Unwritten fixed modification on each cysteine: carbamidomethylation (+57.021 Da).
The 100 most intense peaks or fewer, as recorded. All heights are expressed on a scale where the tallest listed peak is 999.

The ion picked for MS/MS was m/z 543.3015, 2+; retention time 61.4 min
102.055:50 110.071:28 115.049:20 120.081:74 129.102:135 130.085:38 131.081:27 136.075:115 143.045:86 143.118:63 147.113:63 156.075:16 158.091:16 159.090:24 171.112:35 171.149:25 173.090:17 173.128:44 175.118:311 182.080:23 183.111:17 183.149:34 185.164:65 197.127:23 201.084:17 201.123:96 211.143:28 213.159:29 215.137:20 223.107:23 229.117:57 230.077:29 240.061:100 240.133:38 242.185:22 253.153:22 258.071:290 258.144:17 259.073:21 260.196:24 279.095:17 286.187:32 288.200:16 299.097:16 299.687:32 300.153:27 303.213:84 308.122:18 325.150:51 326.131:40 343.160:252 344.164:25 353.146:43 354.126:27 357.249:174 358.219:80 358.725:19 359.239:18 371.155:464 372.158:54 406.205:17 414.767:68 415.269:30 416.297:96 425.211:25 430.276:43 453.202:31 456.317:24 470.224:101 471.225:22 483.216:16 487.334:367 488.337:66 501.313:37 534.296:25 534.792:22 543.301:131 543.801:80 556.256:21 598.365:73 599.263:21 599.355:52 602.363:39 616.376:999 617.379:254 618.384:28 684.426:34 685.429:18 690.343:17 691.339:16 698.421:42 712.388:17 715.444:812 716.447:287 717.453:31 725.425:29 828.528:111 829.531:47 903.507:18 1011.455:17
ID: (fo)-NDLVEALKR (0.85)
Mods: formylation on the N-terminus; Precursor mass error: +0.7 ppm; Taxon: Homo sapiens; Order taken from the database: none
Assigned peaks:
616.376: y5
715.444: y6
371.155: b3
487.334: y4
175.118: y1
258.071: b2
716.447: y6 M+1
617.379: y5 M+1
343.160: a3
543.301: precursor^2+
828.528: y7
470.224: b4
240.061: b2-H2O
416.297: y3
201.123: internal DL-CO
143.045: b1
303.213: y2
543.801: precursor^2+ M+1
598.365: y5-H2O
414.767: y7^2+
488.337: y4 M+1
185.164: internal LV-CO
229.117: internal DL
372.158: b3 M+1
599.355: y5-NH3
102.055: immonium E
829.531: y7 M+1
353.146: b3-H2O
698.421: y6-NH3
286.187: y2-NH3
299.687: y5-H2O^2+
453.202: b4-NH3
717.453: y6 M+2
415.269: y7^2+ M+1
213.159: internal LV
230.077: a2
618.384: y5 M+2
300.153: internal VEA
354.126: b3-NH3
344.164: a3 M+1
534.296: precursor-H2O^2+
471.225: b4 M+1
242.185: internal LK
259.073: b2 M+1
599.263: b5
115.049: a1
201.084: internal EA
173.090: internal EA-CO
158.091: y1-NH3

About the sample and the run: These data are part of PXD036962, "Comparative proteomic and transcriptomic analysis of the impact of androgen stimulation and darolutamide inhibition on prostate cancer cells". Sample from Homo sapiens. Experimental condition: strain: VCaP; material: prostate cancer cell line. Digest: trypsin. How were the spectra acquired? On Q Exactive Plus, using HCD.